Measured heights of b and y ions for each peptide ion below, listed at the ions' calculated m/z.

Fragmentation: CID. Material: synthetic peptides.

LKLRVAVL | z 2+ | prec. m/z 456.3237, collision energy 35
MZ=132.1019, height=1, annotation=y1
MZ=231.1703, height=6, annotation=y2
MZ=242.1863, height=7, annotation=b2
MZ=341.2421, height=6, annotation=b6(2+)
MZ=355.2704, height=2, annotation=b3
MZ=390.7763, height=100, annotation=b7(2+)
MZ=399.7816, height=17, annotation=y7(2+)
MZ=511.3715, height=3, annotation=b4
MZ=557.3770, height=5, annotation=y5
MZ=610.4399, height=4, annotation=b5
MZ=670.4610, height=44, annotation=y6
MZ=681.4770, height=13, annotation=b6
MZ=780.5454, height=14, annotation=b7
MZ=798.5560, height=2, annotation=y7

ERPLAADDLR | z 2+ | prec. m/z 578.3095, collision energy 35
MZ=175.1190, height=3, annotation=y1
MZ=286.1510, height=6, annotation=b2
MZ=288.2030, height=83, annotation=y2
MZ=403.2299, height=9, annotation=y3
MZ=435.7376, height=1, annotation=y8(2+)
MZ=513.7881, height=20, annotation=y9(2+)
MZ=660.3311, height=2, annotation=y6
MZ=753.3890, height=11, annotation=b7
MZ=868.4159, height=100, annotation=b8
MZ=870.4680, height=20, annotation=y8
MZ=981.5000, height=2, annotation=b9

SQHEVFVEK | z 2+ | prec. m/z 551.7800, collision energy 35
MZ=216.0979, height=6, annotation=b2
MZ=276.1554, height=4, annotation=y2
MZ=353.1568, height=4, annotation=b3
MZ=375.2238, height=4, annotation=y3
MZ=444.2347, height=100, annotation=y7(2+)
MZ=482.1994, height=7, annotation=b4
MZ=508.2640, height=2, annotation=y8(2+)
MZ=522.2922, height=9, annotation=y4
MZ=581.2678, height=6, annotation=b5
MZ=621.3607, height=9, annotation=y5
MZ=728.3362, height=4, annotation=b6
MZ=750.4033, height=18, annotation=y6
MZ=827.4046, height=7, annotation=b7
MZ=887.4622, height=33, annotation=y7
MZ=956.4472, height=7, annotation=b8

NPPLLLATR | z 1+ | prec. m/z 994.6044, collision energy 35
MZ=347.2037, height=2, annotation=y3
MZ=422.2398, height=3, annotation=b4
MZ=460.2878, height=8, annotation=y4
MZ=535.3239, height=15, annotation=b5
MZ=573.3719, height=5, annotation=y5
MZ=648.4079, height=34, annotation=b6
MZ=686.4559, height=10, annotation=y6
MZ=719.4450, height=28, annotation=b7
MZ=783.5087, height=100, annotation=y7
MZ=820.4927, height=46, annotation=b8
MZ=880.5615, height=50, annotation=y8

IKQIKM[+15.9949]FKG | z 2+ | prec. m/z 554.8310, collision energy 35
MZ=204.1343, height=3, annotation=y2
MZ=242.1863, height=22, annotation=b2
MZ=351.2027, height=5, annotation=y3
MZ=370.2449, height=18, annotation=b3
MZ=434.2415, height=10, annotation=y7(2+)
MZ=453.2675, height=3, annotation=b7(2+)
MZ=483.3289, height=13, annotation=b4
MZ=498.2381, height=53, annotation=y4
MZ=517.3150, height=100, annotation=b8(2+)
MZ=611.4239, height=7, annotation=b5
MZ=626.3331, height=18, annotation=y5
MZ=739.4171, height=25, annotation=y6
MZ=758.4593, height=3, annotation=b6
MZ=867.4757, height=47, annotation=y7
MZ=905.5277, height=12, annotation=b7

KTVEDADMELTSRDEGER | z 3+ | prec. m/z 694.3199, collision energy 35
MZ=303.1299, height=2, annotation=y5(2+)
MZ=322.6661, height=1, annotation=b6(2+)
MZ=361.1830, height=3, annotation=y3
MZ=424.6965, height=1, annotation=y7(2+)
MZ=458.2609, height=2, annotation=b4
MZ=490.2256, height=13, annotation=y4
MZ=531.7623, height=9, annotation=y9(2+)
MZ=566.7632, height=1, annotation=b10(2+)
MZ=573.2878, height=3, annotation=b5
MZ=596.2836, height=3, annotation=y10(2+)
MZ=605.2526, height=4, annotation=y5
MZ=617.2870, height=2, annotation=b11(2+)
MZ=644.3250, height=4, annotation=b6
MZ=660.8030, height=4, annotation=b12(2+)
MZ=661.8039, height=18, annotation=y11(2+)
MZ=719.3174, height=4, annotation=y12(2+)
MZ=738.8536, height=1, annotation=b13(2+)
MZ=754.8359, height=20, annotation=y13(2+)
MZ=759.3519, height=6, annotation=b7
MZ=761.3536, height=5, annotation=y6
MZ=796.3671, height=11, annotation=b14(2+)
MZ=812.3494, height=20, annotation=y14(2+)
MZ=848.3857, height=3, annotation=y7
MZ=860.8884, height=3, annotation=b15(2+)
MZ=876.8707, height=28, annotation=y15(2+)
MZ=889.3991, height=2, annotation=b16(2+)
MZ=890.3924, height=2, annotation=b8
MZ=926.4049, height=53, annotation=y16(2+)
MZ=953.9203, height=4, annotation=b17(2+)
MZ=976.9287, height=100, annotation=y17(2+)
MZ=1019.4350, height=2, annotation=b9
MZ=1062.5175, height=1, annotation=y9

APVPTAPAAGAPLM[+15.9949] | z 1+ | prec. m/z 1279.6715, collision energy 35
MZ=376.1901, height=5, annotation=y3
MZ=447.2272, height=2, annotation=y4
MZ=466.2660, height=1, annotation=b5
MZ=504.2487, height=1, annotation=y5
MZ=537.3031, height=4, annotation=b6
MZ=575.2858, height=4, annotation=y6
MZ=634.3559, height=1, annotation=b7
MZ=705.3930, height=8, annotation=b8
MZ=743.3756, height=54, annotation=y8
MZ=776.4301, height=16, annotation=b9
MZ=814.4128, height=12, annotation=y9
MZ=833.4516, height=11, annotation=b10
MZ=904.4887, height=100, annotation=b11
MZ=1001.5414, height=1, annotation=b12
MZ=1012.5132, height=92, annotation=y11
MZ=1111.5817, height=6, annotation=y12
MZ=1114.6255, height=34, annotation=b13
MZ=1208.6344, height=2, annotation=y13

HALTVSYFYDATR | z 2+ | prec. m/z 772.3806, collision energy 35
MZ=276.1666, height=3, annotation=y2
MZ=305.1714, height=4, annotation=b6(2+)
MZ=322.1874, height=10, annotation=b3
MZ=347.2037, height=21, annotation=y3
MZ=386.7030, height=2, annotation=b7(2+)
MZ=423.2350, height=8, annotation=b4
MZ=462.2307, height=6, annotation=y4
MZ=468.2165, height=1, annotation=y7(2+)
MZ=522.3035, height=18, annotation=b5
MZ=541.7689, height=1, annotation=b9(2+)
MZ=561.2667, height=1, annotation=y9(2+)
MZ=599.2824, height=1, annotation=b10(2+)
MZ=609.3355, height=11, annotation=b6
MZ=625.2940, height=19, annotation=y5
MZ=634.8010, height=1, annotation=b11(2+)
MZ=668.3326, height=1, annotation=y11(2+)
MZ=685.3248, height=1, annotation=b12(2+)
MZ=703.8512, height=1, annotation=y12(2+)
MZ=919.4672, height=8, annotation=b8
MZ=935.4258, height=31, annotation=y7
MZ=1022.4578, height=100, annotation=y8
MZ=1082.5305, height=11, annotation=b9
MZ=1121.5262, height=40, annotation=y9
MZ=1197.5575, height=14, annotation=b10
MZ=1222.5739, height=72, annotation=y10
MZ=1268.5946, height=2, annotation=b11
MZ=1335.6580, height=92, annotation=y11
MZ=1369.6423, height=3, annotation=b12
MZ=1406.6951, height=16, annotation=y12

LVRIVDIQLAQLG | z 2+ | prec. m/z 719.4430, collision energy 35
MZ=317.1819, height=3, annotation=y3
MZ=369.2609, height=3, annotation=b3
MZ=388.2191, height=3, annotation=y4
MZ=469.2951, height=1, annotation=b8(2+)
MZ=482.3449, height=2, annotation=b4
MZ=501.3031, height=5, annotation=y5
MZ=525.8372, height=10, annotation=b9(2+)
MZ=561.3557, height=21, annotation=b10(2+)
MZ=581.4133, height=9, annotation=b5
MZ=625.3850, height=49, annotation=b11(2+)
MZ=629.3617, height=12, annotation=y6
MZ=662.9010, height=2, annotation=y12(2+)
MZ=681.9270, height=100, annotation=b12(2+)
MZ=696.4403, height=5, annotation=b6
MZ=742.4457, height=1, annotation=y7
MZ=809.5244, height=21, annotation=b7
MZ=857.4727, height=2, annotation=y8
MZ=937.5829, height=14, annotation=b8
MZ=1050.6670, height=12, annotation=b9
MZ=1121.7041, height=16, annotation=b10
MZ=1249.7627, height=6, annotation=b11

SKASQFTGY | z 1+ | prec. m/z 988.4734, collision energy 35
MZ=287.1714, height=3, annotation=b3
MZ=340.1503, height=3, annotation=y3
MZ=374.2034, height=3, annotation=b4
MZ=487.2187, height=13, annotation=y4
MZ=502.2620, height=26, annotation=b5
MZ=615.2773, height=13, annotation=y5
MZ=649.3304, height=88, annotation=b6
MZ=702.3093, height=16, annotation=y6
MZ=750.3781, height=100, annotation=b7
MZ=773.3464, height=16, annotation=y7
MZ=807.3995, height=73, annotation=b8
MZ=901.4414, height=4, annotation=y8

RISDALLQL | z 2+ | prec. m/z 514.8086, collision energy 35
MZ=260.1605, height=21, annotation=y2
MZ=328.6899, height=3, annotation=b6(2+)
MZ=357.2245, height=2, annotation=b3
MZ=373.2445, height=11, annotation=y3
MZ=385.2320, height=100, annotation=b7(2+)
MZ=449.2613, height=92, annotation=b8(2+)
MZ=472.2514, height=2, annotation=b4
MZ=486.3286, height=3, annotation=y4
MZ=543.2885, height=6, annotation=b5
MZ=656.3726, height=67, annotation=b6
MZ=769.4567, height=71, annotation=b7
MZ=897.5153, height=12, annotation=b8

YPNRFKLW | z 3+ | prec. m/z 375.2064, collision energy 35
MZ=205.0972, height=2, annotation=y1
MZ=261.1234, height=1, annotation=b2
MZ=318.1812, height=2, annotation=y2
MZ=432.2480, height=20, annotation=y6(2+)
MZ=460.2610, height=2, annotation=b7(2+)
MZ=480.7743, height=100, annotation=y7(2+)

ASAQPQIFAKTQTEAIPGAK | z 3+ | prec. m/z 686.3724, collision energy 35
MZ=358.1721, height=5, annotation=b4
MZ=372.2242, height=5, annotation=y4
MZ=485.3082, height=1, annotation=y5
MZ=556.3453, height=2, annotation=y6
MZ=572.3220, height=5, annotation=y11(2+)
MZ=607.8406, height=3, annotation=y12(2+)
MZ=636.3408, height=3, annotation=b12(2+)
MZ=696.3675, height=1, annotation=b7
MZ=737.9169, height=3, annotation=y14(2+)
MZ=786.4356, height=6, annotation=y8
MZ=801.9461, height=3, annotation=y15(2+)
MZ=843.4359, height=3, annotation=b8
MZ=850.4725, height=100, annotation=y16(2+)
MZ=914.4730, height=7, annotation=b9
MZ=950.0204, height=3, annotation=y18(2+)
MZ=1015.5419, height=1, annotation=y10